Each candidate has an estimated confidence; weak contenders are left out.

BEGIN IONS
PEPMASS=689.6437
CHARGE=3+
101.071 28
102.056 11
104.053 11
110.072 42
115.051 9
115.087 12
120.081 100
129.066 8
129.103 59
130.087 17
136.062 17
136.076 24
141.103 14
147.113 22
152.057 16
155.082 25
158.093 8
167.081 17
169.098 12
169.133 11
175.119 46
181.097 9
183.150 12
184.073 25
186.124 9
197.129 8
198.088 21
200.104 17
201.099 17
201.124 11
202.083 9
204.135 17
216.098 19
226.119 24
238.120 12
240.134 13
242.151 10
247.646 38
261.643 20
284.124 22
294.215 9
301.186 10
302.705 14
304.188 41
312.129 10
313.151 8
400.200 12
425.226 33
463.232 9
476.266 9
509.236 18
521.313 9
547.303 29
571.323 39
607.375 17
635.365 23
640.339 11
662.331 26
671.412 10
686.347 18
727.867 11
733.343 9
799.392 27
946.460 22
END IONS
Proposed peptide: GGSQANT[+79.9663]PTNLFHDAGLMR
Estimated probability: 0.98
Modifications: phosphorylation on T7 | Molecular formula: C83H132N27O31PS | Explained intensity: 37% | Bond coverage: 9 of 18 | Protein's organism: Neurospora crassa
Ions assigned: imm. Q = 101.071; imm. M = 104.053; imm. H = 110.072; b2+ = 115.051; imm. F = 120.081; y1-NH3+ = 158.093; y1+ = 175.119; b3-H2O+ = 184.073; b3+ = 202.083; int. AGL = 242.151; b4-H2O+ = 312.129; int. PTN = 313.151; y7++ = 400.200; y4+ = 476.266; y5+ = 547.303; y6+ = 662.331; y12++ = 686.347; y13-H3PO4++ = 727.867; y7+ = 799.392; y8+ = 946.460

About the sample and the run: The sample is from Neurospora crassa. Conditions of this sample: strain: FGSC 2489; genotype: wild type; medium: Vogel's salts, pre-grown on 2% sucrose; treatment: D-xylose; dose: 2 mM; time: 2 minute; extract: IMAC phosphopeptide enrichment. The peptides result from digestion with trypsin. Instrument of acquisition: Q Exactive.